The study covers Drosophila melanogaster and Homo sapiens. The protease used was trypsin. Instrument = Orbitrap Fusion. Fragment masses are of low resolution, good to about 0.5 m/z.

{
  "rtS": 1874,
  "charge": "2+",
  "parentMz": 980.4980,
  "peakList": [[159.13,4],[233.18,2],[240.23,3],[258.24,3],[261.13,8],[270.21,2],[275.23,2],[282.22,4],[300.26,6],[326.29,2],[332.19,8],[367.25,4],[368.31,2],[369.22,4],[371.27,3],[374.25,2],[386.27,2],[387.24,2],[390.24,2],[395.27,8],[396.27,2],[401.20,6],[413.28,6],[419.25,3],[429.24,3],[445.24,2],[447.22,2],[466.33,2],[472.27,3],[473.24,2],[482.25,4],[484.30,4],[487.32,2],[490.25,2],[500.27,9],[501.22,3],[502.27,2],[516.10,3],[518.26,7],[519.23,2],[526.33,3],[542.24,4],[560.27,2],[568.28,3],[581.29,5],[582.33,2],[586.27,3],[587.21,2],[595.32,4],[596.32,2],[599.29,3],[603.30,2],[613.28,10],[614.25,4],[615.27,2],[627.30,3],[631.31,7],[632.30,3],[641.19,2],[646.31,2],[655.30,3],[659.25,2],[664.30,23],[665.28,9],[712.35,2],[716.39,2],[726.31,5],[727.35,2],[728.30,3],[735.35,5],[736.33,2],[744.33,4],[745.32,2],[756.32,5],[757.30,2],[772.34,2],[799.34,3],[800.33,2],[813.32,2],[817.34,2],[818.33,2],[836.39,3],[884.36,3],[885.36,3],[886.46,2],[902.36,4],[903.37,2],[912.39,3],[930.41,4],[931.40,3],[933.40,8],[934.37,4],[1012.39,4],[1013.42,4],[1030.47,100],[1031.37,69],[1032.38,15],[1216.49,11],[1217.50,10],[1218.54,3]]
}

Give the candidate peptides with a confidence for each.
1. MEASVLLWPPTAPYEQK (prob. 99%)

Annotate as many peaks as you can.
159.13 (immonium W), 261.13 (b2), 275.23 (y2), 332.19 (b3), 386.27 (y3-H2O), 401.20 (b4-H2O), 419.25 (b4), 490.25 (a5), 500.27 (b5-H2O), 518.26 (b5), 519.23 (b5 M+1), 603.30 (a6), 613.28 (b6-H2O), 614.25 (b6-H2O M+1), 631.31 (b6), 632.30 (b6 M+1), 646.31 (y5-H2O), 664.30 (y5), 726.31 (b7-H2O), 735.35 (y6), 736.33 (y6 M+1), 744.33 (b7), 745.32 (b7 M+1), 836.39 (y7), 912.39 (b8-H2O), 930.41 (b8), 931.40 (b8 M+1), 933.40 (y8), 934.37 (y8 M+1), 1030.47 (y9), 1031.37 (y9 M+1), 1216.49 (y10), 1217.50 (y10 M+1)

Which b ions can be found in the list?
b2, b3, b4, b5, b6, b7 and b8.